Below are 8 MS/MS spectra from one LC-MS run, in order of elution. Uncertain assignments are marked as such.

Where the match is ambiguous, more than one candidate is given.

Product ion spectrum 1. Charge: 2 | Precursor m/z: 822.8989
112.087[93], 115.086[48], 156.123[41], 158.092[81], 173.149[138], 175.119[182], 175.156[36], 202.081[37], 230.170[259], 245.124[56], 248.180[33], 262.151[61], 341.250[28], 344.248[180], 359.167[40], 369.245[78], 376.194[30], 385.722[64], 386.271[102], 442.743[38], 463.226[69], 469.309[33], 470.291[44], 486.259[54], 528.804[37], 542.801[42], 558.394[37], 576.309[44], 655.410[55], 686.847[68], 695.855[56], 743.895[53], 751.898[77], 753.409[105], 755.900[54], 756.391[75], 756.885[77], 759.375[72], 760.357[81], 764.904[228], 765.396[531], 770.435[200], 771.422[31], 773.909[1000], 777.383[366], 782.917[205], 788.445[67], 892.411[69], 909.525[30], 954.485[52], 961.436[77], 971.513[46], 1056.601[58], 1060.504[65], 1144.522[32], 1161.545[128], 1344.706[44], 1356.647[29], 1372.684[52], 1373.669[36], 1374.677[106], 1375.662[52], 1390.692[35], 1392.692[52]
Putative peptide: (+229.16)-RTVS(+79.97)DNSLSNSR
P(correct): 0.98
Monoisotopic mass: 1643.7831 Da
Precursor mass error: +0.1 ppm
Source protein: Formin-binding protein 1 (FNBP1, Q96RU3)
Residues: 293-304
Taxon: Homo sapiens
Peak annotations:
112.087[93] immonium R-NH3, 115.086[48] n/a, 156.123[41] n/a, 158.092[81] y1-NH3+, 173.149[138] n/a, 175.119[182] y1+, 175.156[36] n/a, 202.081[37] internal NS, 230.170[259] whole tag, 245.124[56] y2-NH3+, 248.180[33] n/a, 262.151[61] y2+, 341.250[28] n/a, 344.248[180] n/a, 359.167[40] y3-NH3+, 369.245[78] n/a, 376.194[30] y3+, 385.722[64] n/a, 386.271[102] b1+, 442.743[38] b6-H3PO4++, 463.226[69] y4+, 469.309[33] b2-H2O+, 470.291[44] b2-NH3+, 486.259[54] b7-H3PO4++, 528.804[37] n/a, 542.801[42] b8-H3PO4++, 558.394[37] a3+, 576.309[44] y5+, 655.410[55] b4-H3PO4+, 686.847[68] b11-H3PO4++, 695.855[56] n/a, 743.895[53] n/a, 751.898[77] n/a, 753.409[105] n/a, 755.900[54] n/a, 756.391[75] n/a, 756.885[77] n/a, 759.375[72] y7-H2O+, 760.357[81] y7-NH3+, 764.904[228] n/a, 765.396[531] n/a, 770.435[200] b5-H3PO4+, 771.422[31] n/a, 773.909[1000] p-H3PO4++, 777.383[366] y7+, 782.917[205] n/a, 788.445[67] n/a, 892.411[69] y8+, 909.525[30] n/a, 954.485[52] n/a, 961.436[77] y9-H3PO4+, 971.513[46] b7-H3PO4+, 1056.601[58] n/a, 1060.504[65] y10-H3PO4+, 1144.522[32] n/a, 1161.545[128] y11-H3PO4+, 1344.706[44] n/a, 1356.647[29] n/a, 1372.684[52] n/a, 1373.669[36] n/a, 1374.677[106] n/a, 1375.662[52] n/a, 1390.692[35] n/a, 1392.692[52] n/a

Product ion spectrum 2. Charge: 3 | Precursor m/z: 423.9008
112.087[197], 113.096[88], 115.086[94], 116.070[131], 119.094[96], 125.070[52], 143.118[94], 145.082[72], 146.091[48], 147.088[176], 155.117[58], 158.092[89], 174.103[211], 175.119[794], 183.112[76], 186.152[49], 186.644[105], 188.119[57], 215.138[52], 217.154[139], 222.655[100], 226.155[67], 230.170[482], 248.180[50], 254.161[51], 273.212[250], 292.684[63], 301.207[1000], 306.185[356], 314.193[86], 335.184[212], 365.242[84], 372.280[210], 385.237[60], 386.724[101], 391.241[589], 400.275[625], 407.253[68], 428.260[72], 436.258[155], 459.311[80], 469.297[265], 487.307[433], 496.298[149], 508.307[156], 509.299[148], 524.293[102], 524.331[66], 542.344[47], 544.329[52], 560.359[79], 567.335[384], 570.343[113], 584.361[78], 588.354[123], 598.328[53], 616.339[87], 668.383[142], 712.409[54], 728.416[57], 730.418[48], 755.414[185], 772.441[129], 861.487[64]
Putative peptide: (+229.16)-TIGT(+79.97)TVGRR
P(correct): 0.55
Other possibilities: (+229.16)-T(+79.97)IGTTVGRR - 0.20; (+229.16)-TIGTT(+79.97)VGRR - 0.20
Source protein: Fos-related antigen 2 (FOSL2, P15408)
Residues: 105-113
Taxon: Homo sapiens
Peak annotations for the leading candidate:
112.087[197] immonium R-NH3, 113.096[88] n/a, 115.086[94] n/a, 116.070[131] n/a, 119.094[96] n/a, 125.070[52] n/a, 143.118[94] n/a, 145.082[72] n/a, 146.091[48] n/a, 147.088[176] n/a, 155.117[58] n/a, 158.092[89] y1-NH3+, 174.103[211] n/a, 175.119[794] y1+, 183.112[76] n/a, 186.152[49] n/a, 186.644[105] n/a, 188.119[57] n/a, 215.138[52] n/a, 217.154[139] n/a, 222.655[100] n/a, 226.155[67] n/a, 230.170[482] whole tag, 248.180[50] n/a, 254.161[51] n/a, 273.212[250] n/a, 292.684[63] n/a, 301.207[1000] n/a, 306.185[356] n/a, 314.193[86] y2-NH3+, 335.184[212] n/a, 365.242[84] n/a, 372.280[210] n/a, 385.237[60] n/a, 386.724[101] n/a, 391.241[589] p-H3PO4+++, 400.275[625] n/a, 407.253[68] n/a, 428.260[72] n/a, 436.258[155] n/a, 459.311[80] n/a, 469.297[265] y4-H2O+, 487.307[433] y4+, 496.298[149] n/a, 508.307[156] n/a, 509.299[148] n/a, 524.293[102] n/a, 524.331[66] n/a, 542.344[47] n/a, 544.329[52] n/a, 560.359[79] n/a, 567.335[384] n/a, 570.343[113] y5-H2O+, 584.361[78] b4-H3PO4+, 588.354[123] y5+, 598.328[53] n/a, 616.339[87] n/a, 668.383[142] n/a, 712.409[54] n/a, 728.416[57] y7-H3PO4+, 730.418[48] n/a, 755.414[185] n/a, 772.441[129] n/a, 861.487[64] n/a

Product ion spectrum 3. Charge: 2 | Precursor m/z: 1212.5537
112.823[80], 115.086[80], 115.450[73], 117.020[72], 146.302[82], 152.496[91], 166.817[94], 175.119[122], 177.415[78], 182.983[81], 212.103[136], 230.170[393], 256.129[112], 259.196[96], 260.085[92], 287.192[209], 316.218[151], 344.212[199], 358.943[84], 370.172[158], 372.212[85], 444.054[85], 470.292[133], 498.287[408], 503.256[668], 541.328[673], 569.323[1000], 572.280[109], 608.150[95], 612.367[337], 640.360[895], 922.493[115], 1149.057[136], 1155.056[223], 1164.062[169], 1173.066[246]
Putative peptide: (+229.16)-GGPGAAPGGASPASSSSAASS(+79.97)PSSGR
P(correct): 0.65
Other possibilities: (+229.16)-GGPGAAPGGAS(+79.97)PASSSSAASSPSSGR - 0.15; other - 0.20
Peak annotations for the leading candidate:
112.823[80] n/a, 115.086[80] n/a, 115.450[73] n/a, 117.020[72] n/a, 146.302[82] n/a, 152.496[91] n/a, 166.817[94] n/a, 175.119[122] y1+, 177.415[78] n/a, 182.983[81] n/a, 212.103[136] internal GPG, 230.170[393] whole tag, 256.129[112] internal ASP, 259.196[96] a1+, 260.085[92] n/a, 287.192[209] b1+, 316.218[151] a2+, 344.212[199] b2+, 358.943[84] n/a, 370.172[158] internal PGGAS, 372.212[85] n/a, 444.054[85] n/a, 470.292[133] a4+, 498.287[408] b4+, 503.256[668] y5+, 541.328[673] a5+, 569.323[1000] b5+, 572.280[109] y6-H3PO4+, 608.150[95] n/a, 612.367[337] a6+, 640.360[895] b6+, 922.493[115] b10+, 1149.057[136] n/a, 1155.056[223] n/a, 1164.062[169] n/a, 1173.066[246] n/a

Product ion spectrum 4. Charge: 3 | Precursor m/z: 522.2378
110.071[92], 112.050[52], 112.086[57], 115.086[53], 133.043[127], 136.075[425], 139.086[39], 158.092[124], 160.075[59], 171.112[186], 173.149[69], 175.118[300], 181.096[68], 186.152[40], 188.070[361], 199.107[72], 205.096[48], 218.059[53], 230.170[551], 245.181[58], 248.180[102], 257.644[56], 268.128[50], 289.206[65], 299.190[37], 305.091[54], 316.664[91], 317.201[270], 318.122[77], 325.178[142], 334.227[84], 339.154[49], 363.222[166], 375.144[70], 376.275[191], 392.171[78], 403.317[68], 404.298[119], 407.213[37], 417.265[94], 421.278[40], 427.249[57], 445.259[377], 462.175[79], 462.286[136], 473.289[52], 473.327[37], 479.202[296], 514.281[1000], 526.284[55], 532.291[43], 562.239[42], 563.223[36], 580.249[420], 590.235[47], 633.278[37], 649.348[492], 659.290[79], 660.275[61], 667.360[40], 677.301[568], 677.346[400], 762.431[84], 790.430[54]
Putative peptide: (+229.16)-SQS(+79.97)YIPTSGC(+57.02)R
P(correct): 0.99
Monoisotopic mass: 1563.6955 Da
Precursor mass error: -2.5 ppm
Source protein: Pleckstrin homology domain-containing family A member 2 (PLEKHA2, Q9HB19)
Residues: 182-192
Taxon: Homo sapiens
Peak annotations:
110.071[92] n/a, 112.050[52] n/a, 112.086[57] immonium R-NH3, 115.086[53] n/a, 133.043[127] immonium C(cam), 136.075[425] immonium Y, 139.086[39] n/a, 158.092[124] y1-NH3+, 160.075[59] n/a, 171.112[186] internal PT-CO, 173.149[69] n/a, 175.118[300] y1+, 181.096[68] internal PT-H2O, 186.152[40] n/a, 188.070[361] n/a, 199.107[72] internal PT, 205.096[48] n/a, 218.059[53] internal GC(+57.02), 230.170[551] whole tag, 245.181[58] n/a, 248.180[102] n/a, 257.644[56] n/a, 268.128[50] n/a, 289.206[65] a1+, 299.190[37] n/a, 305.091[54] internal SGC(+57.02), 316.664[91] n/a, 317.201[270] b1+, 318.122[77] y2-NH3+, 325.178[142] n/a, 334.227[84] n/a, 339.154[49] y6++, 363.222[166] n/a, 375.144[70] y3-NH3+, 376.275[191] n/a, 392.171[78] y3+, 403.317[68] n/a, 404.298[119] n/a, 407.213[37] n/a, 417.265[94] a2+, 421.278[40] n/a, 427.249[57] b2-H2O+, 445.259[377] b2+, 462.175[79] y4-NH3+, 462.286[136] n/a, 473.289[52] n/a, 473.327[37] n/a, 479.202[296] y4+, 514.281[1000] b3-H3PO4+, 526.284[55] n/a, 532.291[43] n/a, 562.239[42] y5-H2O+, 563.223[36] y5-NH3+, 580.249[420] y5+, 590.235[47] n/a, 633.278[37] n/a, 649.348[492] n/a, 659.290[79] y6-H2O+, 660.275[61] y6-NH3+, 667.360[40] n/a, 677.301[568] y6+, 677.346[400] b4-H3PO4+, 762.431[84] n/a, 790.430[54] b5-H3PO4+

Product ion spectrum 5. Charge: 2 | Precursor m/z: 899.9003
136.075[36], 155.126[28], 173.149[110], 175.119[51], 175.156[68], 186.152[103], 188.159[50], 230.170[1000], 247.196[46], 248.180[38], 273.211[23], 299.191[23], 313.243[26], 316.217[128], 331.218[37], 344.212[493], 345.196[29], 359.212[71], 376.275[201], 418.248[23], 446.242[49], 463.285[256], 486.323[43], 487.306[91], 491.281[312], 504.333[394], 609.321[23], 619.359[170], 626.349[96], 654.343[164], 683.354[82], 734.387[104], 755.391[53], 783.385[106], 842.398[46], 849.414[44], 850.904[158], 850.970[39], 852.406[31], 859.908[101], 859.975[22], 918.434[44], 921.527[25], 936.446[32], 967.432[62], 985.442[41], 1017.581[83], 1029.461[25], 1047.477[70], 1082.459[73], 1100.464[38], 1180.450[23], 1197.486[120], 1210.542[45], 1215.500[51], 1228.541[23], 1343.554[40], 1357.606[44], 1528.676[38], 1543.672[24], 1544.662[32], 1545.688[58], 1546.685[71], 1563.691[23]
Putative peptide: (+229.16)-NFYES(+79.97)DDDQK(+229.16)
P(correct): 0.99
Monoisotopic mass: 1797.7864 Da
Precursor mass error: -0.2 ppm
Source protein: AP-3 complex subunit beta-1 (AP3B1, O00203)
Residues: 272-281
Taxon: Homo sapiens
Peak annotations:
136.075[36] immonium Y, 155.126[28] n/a, 173.149[110] n/a, 175.119[51] n/a, 175.156[68] n/a, 186.152[103] n/a, 188.159[50] n/a, 230.170[1000] whole tag, 247.196[46] n/a, 248.180[38] n/a, 273.211[23] n/a, 299.191[23] n/a, 313.243[26] n/a, 316.217[128] a1+, 331.218[37] n/a, 344.212[493] b1+, 345.196[29] n/a, 359.212[71] n/a, 376.275[201] y1+, 418.248[23] n/a, 446.242[49] n/a, 463.285[256] a2+, 486.323[43] y2-H2O+, 487.306[91] y2-NH3+, 491.281[312] b2+, 504.333[394] y2+, 609.321[23] n/a, 619.359[170] y3+, 626.349[96] a3+, 654.343[164] b3+, 683.354[82] n/a, 734.387[104] y4+, 755.391[53] a4+, 783.385[106] b4+, 842.398[46] n/a, 849.414[44] y5+, 850.904[158] p-H3PO4++, 850.970[39] n/a, 852.406[31] b5-H3PO4+, 859.908[101] n/a, 859.975[22] n/a, 918.434[44] y6-H3PO4+, 921.527[25] n/a, 936.446[32] n/a, 967.432[62] b6-H3PO4+, 985.442[41] n/a, 1017.581[83] n/a, 1029.461[25] n/a, 1047.477[70] y7-H3PO4+, 1082.459[73] b7-H3PO4+, 1100.464[38] n/a, 1180.450[23] n/a, 1197.486[120] b8-H3PO4+, 1210.542[45] y8-H3PO4+, 1215.500[51] n/a, 1228.541[23] n/a, 1343.554[40] n/a, 1357.606[44] y9-H3PO4+, 1528.676[38] n/a, 1543.672[24] n/a, 1544.662[32] n/a, 1545.688[58] n/a, 1546.685[71] n/a, 1563.691[23] n/a

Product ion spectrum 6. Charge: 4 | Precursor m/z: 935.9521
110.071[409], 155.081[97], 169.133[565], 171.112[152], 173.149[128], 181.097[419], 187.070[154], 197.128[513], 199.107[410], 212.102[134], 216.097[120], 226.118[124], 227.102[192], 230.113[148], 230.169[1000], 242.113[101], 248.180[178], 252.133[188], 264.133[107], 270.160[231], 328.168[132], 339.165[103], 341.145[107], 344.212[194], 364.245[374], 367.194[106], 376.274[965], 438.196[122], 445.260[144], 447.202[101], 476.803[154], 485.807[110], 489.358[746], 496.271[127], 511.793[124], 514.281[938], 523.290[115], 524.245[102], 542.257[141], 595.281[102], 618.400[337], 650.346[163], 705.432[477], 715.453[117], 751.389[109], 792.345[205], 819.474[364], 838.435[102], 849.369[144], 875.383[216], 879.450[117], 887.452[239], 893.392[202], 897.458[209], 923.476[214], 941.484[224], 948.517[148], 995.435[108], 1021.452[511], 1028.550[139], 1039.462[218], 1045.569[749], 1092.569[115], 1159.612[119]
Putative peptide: (+229.16)-NTS(+79.97)PTTQPTASGAGAPVMTGAGESTNPENSELK(+229.16)
P(correct): 0.90
Monoisotopic mass: 3739.7654 Da
Precursor mass error: +3.7 ppm
Source protein: Transcription factor GATA-6 (GATA6, Q92908)
Residues: 529-561
Taxon: Homo sapiens
Peak annotations:
110.071[409] n/a, 155.081[97] n/a, 169.133[565] internal PV-CO, 171.112[152] internal PT-CO, 173.149[128] n/a, 181.097[419] internal PT-H2O, 187.070[154] internal GE, 197.128[513] internal PV, 199.107[410] internal PT, 212.102[134] internal NP, 216.097[120] internal TN, 226.118[124] internal QP, 227.102[192] internal PE, 230.113[148] internal TQ, 230.169[1000] whole tag, 242.113[101] n/a, 248.180[178] n/a, 252.133[188] n/a, 264.133[107] n/a, 270.160[231] n/a, 328.168[132] internal PVM, 339.165[103] n/a, 341.145[107] internal NPE, 344.212[194] b1+, 364.245[374] n/a, 367.194[106] n/a, 376.274[965] y1+, 438.196[122] n/a, 445.260[144] b2+, 447.202[101] n/a, 476.803[154] n/a, 485.807[110] n/a, 489.358[746] y2+, 496.271[127] n/a, 511.793[124] n/a, 514.281[938] b3-H3PO4+, 523.290[115] y7++, 524.245[102] n/a, 542.257[141] n/a, 595.281[102] n/a, 618.400[337] y3+, 650.346[163] n/a, 705.432[477] y4+, 715.453[117] n/a, 751.389[109] n/a, 792.345[205] b5-H2O+, 819.474[364] y5+, 838.435[102] n/a, 849.369[144] n/a, 875.383[216] n/a, 879.450[117] n/a, 887.452[239] n/a, 893.392[202] b6-H2O+, 897.458[209] n/a, 923.476[214] n/a, 941.484[224] b7-H3PO4+, 948.517[148] y6+, 995.435[108] n/a, 1021.452[511] b7-H2O+, 1028.550[139] y7-NH3+, 1039.462[218] b7+, 1045.569[749] y7+, 1092.569[115] n/a, 1159.612[119] y8+

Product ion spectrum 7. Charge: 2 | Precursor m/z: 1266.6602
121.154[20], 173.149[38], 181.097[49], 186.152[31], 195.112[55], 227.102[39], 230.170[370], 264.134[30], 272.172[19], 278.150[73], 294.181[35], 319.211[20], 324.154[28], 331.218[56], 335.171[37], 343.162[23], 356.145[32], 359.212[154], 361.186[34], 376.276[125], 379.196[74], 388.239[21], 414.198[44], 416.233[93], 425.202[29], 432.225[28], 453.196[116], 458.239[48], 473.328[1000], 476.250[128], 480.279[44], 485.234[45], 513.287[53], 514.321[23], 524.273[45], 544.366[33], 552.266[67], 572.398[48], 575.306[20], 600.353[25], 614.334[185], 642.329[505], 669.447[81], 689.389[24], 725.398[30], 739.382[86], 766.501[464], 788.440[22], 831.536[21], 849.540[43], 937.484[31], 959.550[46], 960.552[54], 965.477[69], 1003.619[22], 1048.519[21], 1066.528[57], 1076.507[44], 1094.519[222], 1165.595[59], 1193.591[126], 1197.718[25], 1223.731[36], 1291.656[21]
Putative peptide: (+229.16)-EGPEPPEEVPPPTT(+79.97)PPVPK(+229.16)
P(correct): 0.95
Monoisotopic mass: 2531.2966 Da
Precursor mass error: +3.6 ppm
Source protein: Protein PRRC2A (PRRC2A, P48634)
Residues: 597-615
Taxon: Homo sapiens
Peak annotations:
121.154[20] n/a, 173.149[38] n/a, 181.097[49] n/a, 186.152[31] n/a, 195.112[55] internal PP, 227.102[39] internal PE, 230.170[370] whole tag, 264.134[30] n/a, 272.172[19] n/a, 278.150[73] n/a, 294.181[35] internal VPP, 319.211[20] n/a, 324.154[28] internal PEP, 331.218[56] a1+, 335.171[37] n/a, 343.162[23] n/a, 356.145[32] internal PEE, 359.212[154] b1+, 361.186[34] n/a, 376.276[125] y1+, 379.196[74] n/a, 388.239[21] a2+, 414.198[44] n/a, 416.233[93] b2+, 425.202[29] n/a, 432.225[28] n/a, 453.196[116] internal EPPE, 458.239[48] n/a, 473.328[1000] y2+, 476.250[128] n/a, 480.279[44] n/a, 485.234[45] n/a, 513.287[53] b3+, 514.321[23] n/a, 524.273[45] n/a, 544.366[33] n/a, 552.266[67] internal PPEEV, 572.398[48] y3+, 575.306[20] n/a, 600.353[25] n/a, 614.334[185] a4+, 642.329[505] b4+, 669.447[81] y4+, 689.389[24] n/a, 725.398[30] n/a, 739.382[86] b5+, 766.501[464] y5+, 788.440[22] n/a, 831.536[21] n/a, 849.540[43] y6-H3PO4+, 937.484[31] y15-NH3++, 959.550[46] n/a, 960.552[54] n/a, 965.477[69] b7+, 1003.619[22] n/a, 1048.519[21] n/a, 1066.528[57] a8+, 1076.507[44] b8-H2O+, 1094.519[222] b8+, 1165.595[59] a9+, 1193.591[126] b9+, 1197.718[25] n/a, 1223.731[36] n/a, 1291.656[21] n/a

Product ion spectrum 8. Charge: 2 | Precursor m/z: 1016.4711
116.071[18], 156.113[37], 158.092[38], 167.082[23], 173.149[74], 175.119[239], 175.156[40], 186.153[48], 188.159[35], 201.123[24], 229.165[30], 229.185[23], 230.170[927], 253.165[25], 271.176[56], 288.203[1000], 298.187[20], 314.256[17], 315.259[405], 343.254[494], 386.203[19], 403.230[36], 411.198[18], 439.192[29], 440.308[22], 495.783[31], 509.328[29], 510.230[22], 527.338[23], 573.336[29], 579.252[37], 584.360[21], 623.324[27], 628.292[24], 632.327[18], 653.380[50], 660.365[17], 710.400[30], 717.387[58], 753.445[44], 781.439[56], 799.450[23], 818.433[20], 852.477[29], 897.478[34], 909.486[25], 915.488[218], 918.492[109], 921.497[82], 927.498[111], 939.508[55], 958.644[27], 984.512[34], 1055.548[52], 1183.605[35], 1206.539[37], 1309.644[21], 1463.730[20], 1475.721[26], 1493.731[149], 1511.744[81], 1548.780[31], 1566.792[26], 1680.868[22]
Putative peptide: (+229.16)-LPSGS(+79.97)GAAS(+79.97)PTGSAVDIR
P(correct): 0.98
Monoisotopic mass: 2030.9278 Da
Precursor mass error: -0.1 ppm
Source protein: Neuroblast differentiation-associated protein AHNAK (AHNAK, Q09666)
Residues: 208-225
Taxon: Homo sapiens
Peak annotations:
116.071[18] n/a, 156.113[37] n/a, 158.092[38] y1-NH3+, 167.082[23] n/a, 173.149[74] n/a, 175.119[239] y1+, 175.156[40] n/a, 186.153[48] n/a, 188.159[35] n/a, 201.123[24] n/a, 229.165[30] n/a, 229.185[23] n/a, 230.170[927] whole tag, 253.165[25] n/a, 271.176[56] y2-NH3+, 288.203[1000] y2+, 298.187[20] n/a, 314.256[17] n/a, 315.259[405] a1+, 343.254[494] b1+, 386.203[19] y3-NH3+, 403.230[36] y3+, 411.198[18] n/a, 439.192[29] n/a, 440.308[22] b2+, 495.783[31] n/a, 509.328[29] b3-H2O+, 510.230[22] n/a, 527.338[23] b3+, 573.336[29] y5+, 579.252[37] n/a, 584.360[21] b4+, 623.324[27] n/a, 628.292[24] n/a, 632.327[18] n/a, 653.380[50] b5-H3PO4+, 660.365[17] y6+, 710.400[30] b6-H3PO4+, 717.387[58] y7+, 753.445[44] n/a, 781.439[56] b7-H3PO4+, 799.450[23] n/a, 818.433[20] y8+, 852.477[29] b8-H3PO4+, 897.478[34] y9-H2O+, 909.486[25] n/a, 915.488[218] y9+, 918.492[109] n/a, 921.497[82] n/a, 927.498[111] n/a, 939.508[55] n/a, 958.644[27] n/a, 984.512[34] y10-H3PO4+, 1055.548[52] y11-H3PO4+, 1183.605[35] y13-H3PO4+, 1206.539[37] y12-H2O+, 1309.644[21] n/a, 1463.730[20] n/a, 1475.721[26] n/a, 1493.731[149] n/a, 1511.744[81] n/a, 1548.780[31] n/a, 1566.792[26] n/a, 1680.868[22] n/a

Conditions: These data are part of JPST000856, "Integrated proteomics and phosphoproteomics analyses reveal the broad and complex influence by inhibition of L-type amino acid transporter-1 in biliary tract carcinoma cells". The sample originates from Homo sapiens. Proteolysis: trypsin. MS instrument: Q Exactive.